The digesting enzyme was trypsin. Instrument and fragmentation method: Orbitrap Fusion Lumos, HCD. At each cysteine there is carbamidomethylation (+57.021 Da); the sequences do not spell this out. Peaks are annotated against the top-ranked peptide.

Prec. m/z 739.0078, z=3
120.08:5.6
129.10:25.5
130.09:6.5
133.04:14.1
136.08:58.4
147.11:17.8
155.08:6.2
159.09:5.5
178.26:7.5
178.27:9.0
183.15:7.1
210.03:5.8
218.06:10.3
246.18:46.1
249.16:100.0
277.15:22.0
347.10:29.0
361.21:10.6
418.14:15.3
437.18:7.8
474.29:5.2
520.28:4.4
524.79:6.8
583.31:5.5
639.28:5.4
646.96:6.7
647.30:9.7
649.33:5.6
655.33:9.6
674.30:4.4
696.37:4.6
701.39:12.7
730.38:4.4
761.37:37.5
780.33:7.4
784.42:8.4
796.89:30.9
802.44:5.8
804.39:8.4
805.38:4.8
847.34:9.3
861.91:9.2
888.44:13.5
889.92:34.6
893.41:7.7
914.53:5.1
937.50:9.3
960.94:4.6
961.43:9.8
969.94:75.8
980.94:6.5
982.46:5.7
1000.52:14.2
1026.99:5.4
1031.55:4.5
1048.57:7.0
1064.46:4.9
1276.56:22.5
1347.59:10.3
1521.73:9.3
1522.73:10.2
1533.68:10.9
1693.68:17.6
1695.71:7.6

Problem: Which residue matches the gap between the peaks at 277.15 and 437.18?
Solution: The peaks are 160.03 apart, matching cysteine (C) with carbamidomethylation with residue mass 160.03.

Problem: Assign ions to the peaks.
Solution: 129.10 y1-H2O, 130.09 y1-NH3, 133.04 Imm-C(cam), 136.08 Imm-Y, 147.11 y1, 159.09 Imm-W, 218.06 int(CG), 246.18 y2, 249.16 a2, 277.15 b2, 347.10 int(CGE), 361.21 y3, 418.14 int(CGEA), 437.18 b3, 474.29 y4, 646.96 y16+++, 647.30 y16+++ isotope, 655.33 y10++, 761.37 y12++, 796.89 y13++, 889.92 y15++, 961.43 y16-NH3++, 969.94 y16++, 1031.55 y8, 1521.73 y12, 1522.73 y12 isotope

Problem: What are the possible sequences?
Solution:
1. YICGEAPDYDRSQWLDVK, firm, 99%